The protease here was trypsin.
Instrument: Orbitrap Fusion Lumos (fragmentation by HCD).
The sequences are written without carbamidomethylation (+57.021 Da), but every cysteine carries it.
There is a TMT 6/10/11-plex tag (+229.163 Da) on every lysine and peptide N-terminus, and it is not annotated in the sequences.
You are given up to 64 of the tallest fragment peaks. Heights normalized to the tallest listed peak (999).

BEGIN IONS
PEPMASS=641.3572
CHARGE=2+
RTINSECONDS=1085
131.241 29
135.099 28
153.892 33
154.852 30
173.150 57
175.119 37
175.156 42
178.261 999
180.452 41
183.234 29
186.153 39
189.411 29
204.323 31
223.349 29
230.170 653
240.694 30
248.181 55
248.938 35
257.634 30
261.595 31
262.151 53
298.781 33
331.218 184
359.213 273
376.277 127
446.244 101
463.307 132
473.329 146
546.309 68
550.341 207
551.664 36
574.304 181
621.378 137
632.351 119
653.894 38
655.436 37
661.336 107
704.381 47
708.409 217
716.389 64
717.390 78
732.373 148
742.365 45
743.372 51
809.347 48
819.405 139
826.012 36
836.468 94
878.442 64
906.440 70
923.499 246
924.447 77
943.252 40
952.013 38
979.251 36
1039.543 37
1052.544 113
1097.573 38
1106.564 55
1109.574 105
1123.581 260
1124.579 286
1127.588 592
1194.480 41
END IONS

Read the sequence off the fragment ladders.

The neutral mass calculated from the precursor m/z 641.3572 and charge 2+ is 1280.700 Da.

y fragments, read from the C-terminus, starting with one water and one proton (19.018):
y1 376.277: +357.259 = K(+229.16)
y2 463.307: +87.030 = S
y3 550.341: +87.034 = S
y4 621.378: +71.037 = A
y5 708.409: +87.031 = S
y6 836.468: +128.059 = Q
y7 923.499: +87.031 = S
End of the y ladder to MH+: 358.21 = E with the terminal +229.16

b fragments, read from the N-terminus, starting with one proton (1.007):
b1 359.213: +358.206 = E with the terminal +229.16
b2 446.244: +87.031 = S
b3 574.304: +128.060 = Q
b4 661.336: +87.032 = S
b5 732.373: +71.037 = A
b6 819.405: +87.032 = S
b7 906.440: +87.035 = S
The whole peptide (MH+ - H2O) lies 357.26 above the last b ion, matching K(+229.16)

The matching peptide is ESQSASSK; 1280.698 Da is its calculated mass.

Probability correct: 0.99
Assigned peaks:
230.170: tag ion
331.218: a1
359.213: b1
376.277: y1
446.244: b2
463.307: y2
546.309: a3
550.341: y3
574.304: b3
621.378: y4
632.351: prec-H2O 2+
661.336: b4
704.381: a5
708.409: y5
732.373: b5
819.405: b6
836.468: y6
878.442: a7
906.440: b7
923.499: y7